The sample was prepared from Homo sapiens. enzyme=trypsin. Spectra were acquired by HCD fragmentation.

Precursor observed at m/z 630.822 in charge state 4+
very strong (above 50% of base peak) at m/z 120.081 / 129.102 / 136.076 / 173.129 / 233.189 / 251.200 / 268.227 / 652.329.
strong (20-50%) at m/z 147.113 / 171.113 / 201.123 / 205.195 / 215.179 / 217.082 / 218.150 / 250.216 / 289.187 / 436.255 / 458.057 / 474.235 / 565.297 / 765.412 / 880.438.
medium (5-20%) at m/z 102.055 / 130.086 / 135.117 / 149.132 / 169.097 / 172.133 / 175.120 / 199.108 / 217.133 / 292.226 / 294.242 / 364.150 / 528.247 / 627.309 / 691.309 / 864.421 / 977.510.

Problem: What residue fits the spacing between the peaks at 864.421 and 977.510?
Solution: A gap of 113.089 fits leucine or isoleucine (L/I), residue mass 113.084.

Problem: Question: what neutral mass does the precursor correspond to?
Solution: Using (m/z − 1.00728) × 4, the mass is 2519.259 Da.

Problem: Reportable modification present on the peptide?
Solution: No, none.

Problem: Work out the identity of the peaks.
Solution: y1 at 147.113; y2 at 218.150; y3 at 289.187; y4 at 436.255; y5 at 565.297; y6 at 652.329; y7 at 765.412; y8 at 880.438; b2 at 199.108; b5 at 474.235; b9 at 864.421; b10 at 977.510; y1-H2O at 129.102; y1-NH3 at 130.086; y2-NH3 at 201.123; a2 at 171.113; int TD at 217.082; int DFT at 364.150; imm E at 102.055; imm F at 120.081; imm Y at 136.076

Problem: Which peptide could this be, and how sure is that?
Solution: {"TPFGAYGGLLKDFTATDLSEFAAK": 0.99}

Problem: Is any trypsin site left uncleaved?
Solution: It contains 1, located after K11.

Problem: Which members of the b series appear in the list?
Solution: b2, b5, b9 and b10.

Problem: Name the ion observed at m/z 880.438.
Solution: That peak, m/z 880.438, is y8: the last 8 residues (DLSEFAAK), charge 1+.

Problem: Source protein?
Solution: 3-ketoacyl-CoA thiolase, mitochondrial (ACAA2, P42765), residues 15 to 38.